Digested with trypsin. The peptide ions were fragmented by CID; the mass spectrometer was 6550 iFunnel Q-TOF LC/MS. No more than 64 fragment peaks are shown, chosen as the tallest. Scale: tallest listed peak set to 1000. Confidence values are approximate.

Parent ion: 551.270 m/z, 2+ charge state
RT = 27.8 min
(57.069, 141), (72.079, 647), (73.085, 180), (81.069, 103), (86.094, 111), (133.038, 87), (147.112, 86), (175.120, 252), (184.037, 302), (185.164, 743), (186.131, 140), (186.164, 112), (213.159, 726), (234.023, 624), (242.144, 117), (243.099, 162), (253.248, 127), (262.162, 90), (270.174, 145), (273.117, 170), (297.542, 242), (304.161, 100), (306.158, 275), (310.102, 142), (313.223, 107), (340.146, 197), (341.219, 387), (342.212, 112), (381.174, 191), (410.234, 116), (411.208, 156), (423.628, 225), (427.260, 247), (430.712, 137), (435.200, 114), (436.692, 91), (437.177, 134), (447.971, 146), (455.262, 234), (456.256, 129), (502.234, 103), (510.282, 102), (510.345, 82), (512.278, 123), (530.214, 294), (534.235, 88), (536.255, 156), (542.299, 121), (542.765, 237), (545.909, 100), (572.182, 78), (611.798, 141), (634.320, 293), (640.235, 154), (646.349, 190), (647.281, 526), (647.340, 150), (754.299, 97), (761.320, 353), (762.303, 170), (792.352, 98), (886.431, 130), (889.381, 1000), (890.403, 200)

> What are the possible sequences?
LVGANPDEMR (0.99)

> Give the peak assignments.
72.08 = immonium V, 86.09 = immonium L/I, 175.12 = y1, 185.16 = a2, 213.16 = b2, 306.16 = y2, 313.22 = a4, 341.22 = b4, 435.20 = y3, 455.26 = b5, 542.77 = precursor-NH3(2+), 647.28 = y5, 761.32 = y6, 889.38 = y8

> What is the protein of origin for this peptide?
Thioredoxin-like protein CXXS1 (L484_021172, W9QQY6, Morus notabilis), residues 102 to 111.

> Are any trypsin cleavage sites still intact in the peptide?
No.

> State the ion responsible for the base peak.
m/z 889.381 is due to y8, that is, the last 8 residues (GANPDEMR), charge 1+.